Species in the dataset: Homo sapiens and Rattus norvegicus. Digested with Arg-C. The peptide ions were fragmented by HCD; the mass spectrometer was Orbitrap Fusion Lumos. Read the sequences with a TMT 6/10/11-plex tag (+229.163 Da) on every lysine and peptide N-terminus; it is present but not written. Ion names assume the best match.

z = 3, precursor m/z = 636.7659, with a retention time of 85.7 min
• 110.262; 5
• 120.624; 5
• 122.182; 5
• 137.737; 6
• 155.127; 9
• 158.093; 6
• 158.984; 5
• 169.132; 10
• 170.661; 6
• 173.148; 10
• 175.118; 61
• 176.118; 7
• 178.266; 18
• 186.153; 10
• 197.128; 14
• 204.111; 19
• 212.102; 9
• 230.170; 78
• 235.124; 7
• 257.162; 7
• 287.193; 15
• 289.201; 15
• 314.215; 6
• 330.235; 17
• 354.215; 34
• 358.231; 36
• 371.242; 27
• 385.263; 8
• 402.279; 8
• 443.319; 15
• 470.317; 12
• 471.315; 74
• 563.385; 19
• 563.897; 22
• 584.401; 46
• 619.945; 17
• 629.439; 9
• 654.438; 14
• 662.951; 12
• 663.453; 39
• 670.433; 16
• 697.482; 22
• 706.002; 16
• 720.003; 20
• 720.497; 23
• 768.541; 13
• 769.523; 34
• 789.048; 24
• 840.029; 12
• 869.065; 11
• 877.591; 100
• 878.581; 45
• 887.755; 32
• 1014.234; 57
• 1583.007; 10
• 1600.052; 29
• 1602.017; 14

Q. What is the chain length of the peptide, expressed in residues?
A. 14 residues in total.

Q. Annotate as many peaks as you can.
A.
175.118,y1
371.242,y3
470.317,y4
670.433,y6
662.951,y10++
287.193,b1
358.231,b2
471.315,b3
584.401,b4
697.482,b5
563.385,b7++
619.945,b8++
663.453,b9++
720.003,b10++
769.523,b11++
158.093,y1-NH3
257.162,y2-NH3
354.215,y3-NH3
654.438,b9-H2O++
330.235,a2
443.319,a3
197.128,int. VP
230.170,whole tag

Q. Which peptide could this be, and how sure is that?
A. {"GAIILAKLSIVPVR": 0.99}

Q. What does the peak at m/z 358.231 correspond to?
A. The ion b2 accounts for m/z 358.231: the first 2 residues (GA), charge 1+.

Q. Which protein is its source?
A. Small ribosomal subunit protein uS5 (RPS2, P15880, Homo sapiens), residues 153 to 166; number of other genes with the same peptide: 8.

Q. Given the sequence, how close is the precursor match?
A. The theoretical value, m/z 636.7640, yields a relative error of +3.0 ppm.